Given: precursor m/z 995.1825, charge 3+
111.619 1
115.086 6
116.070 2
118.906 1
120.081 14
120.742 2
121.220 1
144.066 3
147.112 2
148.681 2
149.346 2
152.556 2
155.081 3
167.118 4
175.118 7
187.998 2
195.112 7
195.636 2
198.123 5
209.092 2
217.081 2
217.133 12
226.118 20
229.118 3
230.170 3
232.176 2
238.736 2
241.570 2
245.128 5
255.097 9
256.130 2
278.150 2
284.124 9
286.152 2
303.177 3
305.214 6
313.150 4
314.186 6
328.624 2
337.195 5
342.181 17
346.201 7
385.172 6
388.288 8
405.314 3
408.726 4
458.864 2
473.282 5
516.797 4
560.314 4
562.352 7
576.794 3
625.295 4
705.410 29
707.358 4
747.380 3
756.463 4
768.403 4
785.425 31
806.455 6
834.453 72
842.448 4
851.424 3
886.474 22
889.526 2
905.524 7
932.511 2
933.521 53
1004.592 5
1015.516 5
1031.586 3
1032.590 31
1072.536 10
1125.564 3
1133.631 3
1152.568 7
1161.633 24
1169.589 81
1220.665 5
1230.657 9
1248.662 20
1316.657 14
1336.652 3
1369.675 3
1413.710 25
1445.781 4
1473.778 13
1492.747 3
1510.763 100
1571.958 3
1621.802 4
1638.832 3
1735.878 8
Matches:
1) [Acetyl]-TEK[TMTpro]EVVESPQPPFPGETPQSGLQR, probability 0.99
Calculated monoisotopic mass: 2982.5259 Da | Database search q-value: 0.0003 | Taxon: Mus musculus | Precursor neutral mass: 2982.526 Da | Residues the ladder does not order: E2-K3, P18-Q19, G21-L22
Interpreted peaks:
m/z 1510.763: y14
m/z 1169.589: y11
m/z 834.453: b4
m/z 933.521: b5
m/z 1032.590: b6
m/z 785.425: y7
m/z 705.410: b3
m/z 1413.710: y13
m/z 1161.633: b7
m/z 886.474: y8
m/z 226.118: internal-PQ
m/z 1248.662: b8
m/z 342.181: internal-PPF
m/z 1316.657: y12
m/z 120.081: imm. F
m/z 1473.778: b10
m/z 217.133: internal-PF-28
m/z 1072.536: y10
m/z 255.097: b2-18
m/z 284.124: internal-PGE
m/z 1230.657: b8-18
m/z 1735.878: y16
m/z 905.524: a5
m/z 195.112: internal-PP
m/z 562.352: internal-EK[TMTpro]
m/z 1152.568: y11-17
m/z 175.118: y1
m/z 385.172: internal-PGET
m/z 305.214: tag ion
m/z 806.455: a4
m/z 245.128: internal-PF
m/z 1220.665: a8
m/z 1015.516: y9
m/z 1004.592: a6
m/z 198.123: internal-PQ-28
m/z 473.282: y4
m/z 560.314: y5
m/z 707.358: y13^2
m/z 313.150: internal-SPQ
m/z 768.403: y7-17
m/z 625.295: internal-PPFPGE
m/z 1445.781: a10
m/z 408.726: b4-18^2
m/z 167.118: internal-PP-28
m/z 516.797: b6^2
m/z 1621.802: y15-17
m/z 303.177: y2
m/z 155.081: internal-PG
m/z 1133.631: a7
m/z 229.118: internal-EV
m/z 144.066: b1
m/z 1492.747: y14-18
m/z 1638.832: y15
m/z 286.152: y2-17
m/z 217.081: internal-ES
m/z 116.070: a1

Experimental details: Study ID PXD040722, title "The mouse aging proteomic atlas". The material is from Mus musculus. Digested with trypsin. Instrument: Orbitrap Fusion Lumos.